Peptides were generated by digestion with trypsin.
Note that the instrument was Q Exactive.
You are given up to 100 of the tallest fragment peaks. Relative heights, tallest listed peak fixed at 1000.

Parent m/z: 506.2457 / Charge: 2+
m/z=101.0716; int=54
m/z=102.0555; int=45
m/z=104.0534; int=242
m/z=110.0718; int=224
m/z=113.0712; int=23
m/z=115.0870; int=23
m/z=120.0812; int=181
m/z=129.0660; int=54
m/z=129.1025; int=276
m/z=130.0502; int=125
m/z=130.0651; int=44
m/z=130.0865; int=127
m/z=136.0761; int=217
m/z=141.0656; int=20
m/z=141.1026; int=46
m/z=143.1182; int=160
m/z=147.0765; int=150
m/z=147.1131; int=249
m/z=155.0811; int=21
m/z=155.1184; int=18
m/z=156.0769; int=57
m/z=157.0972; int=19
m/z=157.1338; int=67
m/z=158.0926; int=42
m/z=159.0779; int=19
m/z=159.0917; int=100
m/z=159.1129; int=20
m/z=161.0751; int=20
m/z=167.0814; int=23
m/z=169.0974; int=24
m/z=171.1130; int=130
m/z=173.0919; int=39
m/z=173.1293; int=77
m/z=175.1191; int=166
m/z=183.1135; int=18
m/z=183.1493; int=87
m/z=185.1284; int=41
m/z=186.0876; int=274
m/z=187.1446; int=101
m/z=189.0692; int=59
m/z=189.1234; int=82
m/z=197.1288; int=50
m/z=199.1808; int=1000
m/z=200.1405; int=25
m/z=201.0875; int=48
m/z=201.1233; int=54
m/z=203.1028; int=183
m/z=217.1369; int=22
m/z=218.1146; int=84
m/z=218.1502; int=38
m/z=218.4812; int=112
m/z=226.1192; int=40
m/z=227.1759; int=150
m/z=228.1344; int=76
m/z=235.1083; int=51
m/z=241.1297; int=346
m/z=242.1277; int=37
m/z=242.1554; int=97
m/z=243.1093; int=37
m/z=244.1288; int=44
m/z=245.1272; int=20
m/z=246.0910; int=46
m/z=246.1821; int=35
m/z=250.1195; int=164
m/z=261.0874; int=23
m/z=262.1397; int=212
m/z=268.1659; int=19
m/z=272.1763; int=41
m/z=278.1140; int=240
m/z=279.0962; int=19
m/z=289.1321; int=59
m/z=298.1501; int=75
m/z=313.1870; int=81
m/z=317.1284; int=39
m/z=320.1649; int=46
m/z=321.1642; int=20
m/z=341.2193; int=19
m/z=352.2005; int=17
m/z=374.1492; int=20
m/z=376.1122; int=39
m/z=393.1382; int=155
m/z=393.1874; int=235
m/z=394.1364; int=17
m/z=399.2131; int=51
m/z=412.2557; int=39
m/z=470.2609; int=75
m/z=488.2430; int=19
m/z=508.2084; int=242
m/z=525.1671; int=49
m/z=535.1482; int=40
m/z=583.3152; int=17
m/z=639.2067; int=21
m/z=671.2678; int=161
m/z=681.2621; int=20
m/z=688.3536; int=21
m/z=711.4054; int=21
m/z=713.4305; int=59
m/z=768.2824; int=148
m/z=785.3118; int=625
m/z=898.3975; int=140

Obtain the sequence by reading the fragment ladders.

The precursor sits at m/z 506.2457 with charge 2+, so the neutral mass is 1010.477 Da.

The y ladder begins at 19.018 (water plus a proton) and is read from the C-terminus:
y1 147.1131: +128.0953 = K
y2 262.1397: +115.0266 = D
y4 508.2084: +246.0687 = a gap (could be D + M, in either order)
y5 671.2678: +163.0594 = Y
y6 785.3118: +114.0440 = N
y7 898.3975: +113.0857 = L/I
Beyond the last y ion, up to the whole peptide (MH+): 113.09 = L/I

b series (read from the N-terminus; start 1.007, a proton):
b2 227.1759: +226.1686 = a mass that would fit L/I + L/I
b3 341.2193: +114.0434 = N

So far the sequence reads LLNY{246.0687}DK, with masses in place of the unread parts. I and L are not distinguished.

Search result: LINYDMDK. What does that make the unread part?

246.0687: DM, 246.067 by calculation
Whole peptide: calculated 1010.474 Da, measured 1010.477.

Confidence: 0.99
Interpreted peaks: 104.05: immonium M; 129.10: y1-18; 130.09: y1-17; 136.08: immonium Y; 147.11: y1; 199.18: a2; 227.18: b2; 244.13: y2-18; 246.09: y4-17^2; 262.14: y2; 341.22: b3; 393.14: int(NYD); 508.21: y4; 525.17: int(YDMD); 671.27: y5; 768.28: y6-17; 785.31: y6; 898.40: y7